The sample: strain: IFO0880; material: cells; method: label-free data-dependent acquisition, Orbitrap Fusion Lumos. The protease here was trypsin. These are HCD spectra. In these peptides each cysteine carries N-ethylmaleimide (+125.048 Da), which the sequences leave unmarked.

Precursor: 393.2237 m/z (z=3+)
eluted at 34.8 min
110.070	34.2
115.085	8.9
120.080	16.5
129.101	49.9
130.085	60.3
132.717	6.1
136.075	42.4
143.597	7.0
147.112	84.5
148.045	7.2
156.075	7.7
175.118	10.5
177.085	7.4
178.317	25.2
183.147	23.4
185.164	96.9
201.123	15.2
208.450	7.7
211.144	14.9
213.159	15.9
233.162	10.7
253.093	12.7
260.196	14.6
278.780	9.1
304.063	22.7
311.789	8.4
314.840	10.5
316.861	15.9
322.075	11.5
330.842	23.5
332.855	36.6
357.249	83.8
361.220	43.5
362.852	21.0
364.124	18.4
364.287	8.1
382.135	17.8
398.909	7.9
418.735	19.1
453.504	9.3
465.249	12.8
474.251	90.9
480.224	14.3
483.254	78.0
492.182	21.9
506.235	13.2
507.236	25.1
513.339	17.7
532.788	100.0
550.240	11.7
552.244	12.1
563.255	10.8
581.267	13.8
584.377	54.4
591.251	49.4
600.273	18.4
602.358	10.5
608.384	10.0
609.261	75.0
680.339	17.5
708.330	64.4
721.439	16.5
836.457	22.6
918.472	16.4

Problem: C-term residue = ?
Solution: Residue: lysine (K).

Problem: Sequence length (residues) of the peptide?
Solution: Peptide length = 11 residues.

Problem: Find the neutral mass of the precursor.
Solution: Neutral mass = 3 × (m/z − 1.00728) = 1176.649 Da.

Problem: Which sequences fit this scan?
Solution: LVEDHAGVPLK (almost certain, 99%)

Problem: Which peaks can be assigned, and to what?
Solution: 147.112 -> y1, 260.196 -> y2, 357.249 -> y3, 513.339 -> y5, 584.377 -> y6, 721.439 -> y7, 361.220 -> y7++, 836.457 -> y8, 418.735 -> y8++, 483.254 -> y9++, 532.788 -> y10++, 213.159 -> b2, 918.472 -> b9, 129.101 -> y1-H2O, 130.085 -> y1-NH3, 474.251 -> y9-H2O++, 185.164 -> a2, 183.147 -> internal PL-CO, 211.144 -> internal PL, 253.093 -> internal DH, 364.124 -> internal EDH-H2O, 382.135 -> internal EDH, 110.070 -> H immonium